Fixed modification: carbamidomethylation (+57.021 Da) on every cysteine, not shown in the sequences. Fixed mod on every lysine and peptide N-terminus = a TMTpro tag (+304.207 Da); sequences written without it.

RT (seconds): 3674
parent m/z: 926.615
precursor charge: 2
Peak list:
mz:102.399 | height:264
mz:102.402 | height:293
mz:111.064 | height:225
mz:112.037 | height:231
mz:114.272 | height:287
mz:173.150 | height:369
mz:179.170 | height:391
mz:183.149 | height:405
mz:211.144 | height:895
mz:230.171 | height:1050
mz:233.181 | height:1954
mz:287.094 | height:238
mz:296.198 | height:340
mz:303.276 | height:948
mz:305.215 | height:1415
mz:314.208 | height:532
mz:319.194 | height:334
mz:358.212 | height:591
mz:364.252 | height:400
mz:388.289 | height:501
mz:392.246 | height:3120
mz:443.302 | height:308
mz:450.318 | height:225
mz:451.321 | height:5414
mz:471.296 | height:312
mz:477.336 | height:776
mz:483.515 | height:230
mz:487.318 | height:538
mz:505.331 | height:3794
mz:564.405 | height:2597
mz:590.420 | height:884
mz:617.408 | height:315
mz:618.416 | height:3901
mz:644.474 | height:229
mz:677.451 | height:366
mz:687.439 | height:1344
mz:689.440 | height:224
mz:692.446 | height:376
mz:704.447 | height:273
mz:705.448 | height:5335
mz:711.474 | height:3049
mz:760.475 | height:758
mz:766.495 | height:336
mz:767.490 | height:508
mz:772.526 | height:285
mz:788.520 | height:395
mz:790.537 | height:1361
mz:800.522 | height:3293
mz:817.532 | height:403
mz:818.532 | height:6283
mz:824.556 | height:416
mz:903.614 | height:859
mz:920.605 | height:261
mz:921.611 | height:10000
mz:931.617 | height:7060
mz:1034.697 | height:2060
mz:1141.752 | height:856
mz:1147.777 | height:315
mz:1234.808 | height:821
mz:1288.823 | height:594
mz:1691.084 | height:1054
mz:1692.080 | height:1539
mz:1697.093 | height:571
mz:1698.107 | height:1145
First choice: SLLSLLPLFLK, probability 99%
Formula: C78[13C]14H156N14[15N]4O20
Calculated monoisotopic mass: 1851.2094 Da
Bonds covered: 10 of 10
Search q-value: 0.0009
Protein match: WD repeat- and FYVE domain-containing protein 4 (WDFY4, Q6ZS81)
Location: 68-78
Taxon: Homo sapiens
Fragment assignments: 921.611 (y5), 931.617 (b6), 818.532 (b5), 451.321 (y1), 705.448 (b4), 618.416 (b3), 505.331 (b2), 800.522 (b5-H2O), 392.246 (b1), 711.474 (y3), 564.405 (y2), 1034.697 (y6), 305.215 (intact tag), 790.537 (a5), 687.439 (b4-H2O), 211.144 (int(LP)), 590.420 (a3), 1141.752 (b8), 1234.808 (y8), 477.336 (a2), 1288.823 (b9), 358.212 (int(PLF)), 487.318 (b2-H2O), 314.208 (int(LLS)), 824.556 (y4), 183.149 (int(LP-CO)), 364.252 (a1), 677.451 (a4), 296.198 (int(LLS-H2O)), 1147.777 (y7), 471.296 (int(LPLF))

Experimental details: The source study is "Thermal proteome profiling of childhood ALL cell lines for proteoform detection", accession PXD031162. Organism: Homo sapiens. Protease for the digest: trypsin. The instrument was Q Exactive HF, and the fragmentation method was HCD.